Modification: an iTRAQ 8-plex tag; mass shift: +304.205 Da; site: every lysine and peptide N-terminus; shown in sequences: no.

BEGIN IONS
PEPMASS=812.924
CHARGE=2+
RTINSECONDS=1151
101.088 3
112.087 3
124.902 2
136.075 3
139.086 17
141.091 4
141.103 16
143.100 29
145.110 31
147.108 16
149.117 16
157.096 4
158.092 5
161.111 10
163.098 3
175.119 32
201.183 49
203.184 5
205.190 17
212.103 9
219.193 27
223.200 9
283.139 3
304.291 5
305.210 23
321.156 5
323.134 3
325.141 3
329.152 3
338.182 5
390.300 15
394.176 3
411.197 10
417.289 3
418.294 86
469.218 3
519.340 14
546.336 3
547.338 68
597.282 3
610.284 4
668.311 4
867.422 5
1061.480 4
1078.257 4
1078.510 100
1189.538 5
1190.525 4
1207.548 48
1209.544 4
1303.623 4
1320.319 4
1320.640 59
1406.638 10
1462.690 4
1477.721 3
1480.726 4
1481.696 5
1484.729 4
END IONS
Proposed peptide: LEPNAQAQMYR, probability 0.99
Modified residues: only the fixed ones
Molecular formula: C63[13C]7H113N20[15N]O21S
Cleavages seen: 8 of 10
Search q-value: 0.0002
Neutral mass: 1623.833 Da
Peak annotations: 1078.510 is y9, 418.294 is b1, 547.338 is b2, 1207.548 is y10, 175.119 is y1, 305.210 is intact tag, 390.300 is a1, 519.340 is a2, 411.197 is PNAQ internal, 212.103 is PN internal, 321.156 is y2-NH3, 158.092 is y1-NH3, 1189.538 is y10-H2O, 867.422 is y7, 338.182 is y2, 668.311 is y5, 1061.480 is y9-NH3, 1190.525 is y10-NH3, 469.218 is y3, 136.075 is Imm-Y, 597.282 is y4, 112.087 is Imm-R-NH3, 283.139 is PNA internal

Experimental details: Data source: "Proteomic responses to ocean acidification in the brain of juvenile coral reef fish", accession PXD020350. Sample species: Acanthochromis polyacanthus. The sample: material: whole brain; time: juvenile, 5 weeks old; extract: protein, tryptic peptides, SCX fractionated; mixed channels: control and elevated CO2 (short-term, long-term, inter-generational) for sensitive and tolerant parental phenotypes. For digestion, trypsin was used. Acquisition was done on Q Exactive HF.